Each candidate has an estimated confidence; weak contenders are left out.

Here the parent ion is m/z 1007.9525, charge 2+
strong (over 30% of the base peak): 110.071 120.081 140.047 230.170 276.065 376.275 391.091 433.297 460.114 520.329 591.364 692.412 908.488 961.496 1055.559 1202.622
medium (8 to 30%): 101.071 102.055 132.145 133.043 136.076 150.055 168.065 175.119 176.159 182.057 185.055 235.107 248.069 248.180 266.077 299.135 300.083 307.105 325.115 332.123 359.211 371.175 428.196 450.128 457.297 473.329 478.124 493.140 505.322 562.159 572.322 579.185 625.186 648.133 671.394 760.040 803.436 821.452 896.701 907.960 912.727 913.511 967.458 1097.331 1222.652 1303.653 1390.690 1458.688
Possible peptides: {"C[+57.0215]DDSFSTFFSETASGK[+229.1629]": "near certain, 99%"}
Modifications: carbamidomethylation on C1 and a TMT 6/10/11-plex tag on K16; Molecular formula: C84[13C]4H128N19[15N]O32S; Calculated mass: 2013.8829 Da; Precursor mass error: +3.8 ppm; Intensity explained: 57%; Cleavages seen: 13 of 15; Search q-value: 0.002; Protein: Tubulin alpha chain (NEMVEDRAFT_v1g200525, A7RQB6); Protein positions: 45-60; Order taken from the database: C1-D2, S6-T7
Ions assigned:
ion	m/z
imm. E	102.055
imm. F	120.081
a1	133.043
whole tag	230.170
int. SF	235.107
a2	248.069
b2	276.065
y1	376.275
b3	391.091
y2	433.297
a4	450.128
b4-18	460.114
b4	478.124
y3	520.329
y4	591.364
b5	625.186
y5	692.412
y6-18	803.436
y6	821.452
y7	908.488
y8	1055.559
y9	1202.622
y11	1390.690

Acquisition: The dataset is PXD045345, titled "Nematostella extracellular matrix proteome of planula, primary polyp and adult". Sample from Nematostella vectensis. Recorded for this sample: material: decellularized mesoglea (extracellular matrix). Digestion was done with trypsin. Data acquired on Q Exactive.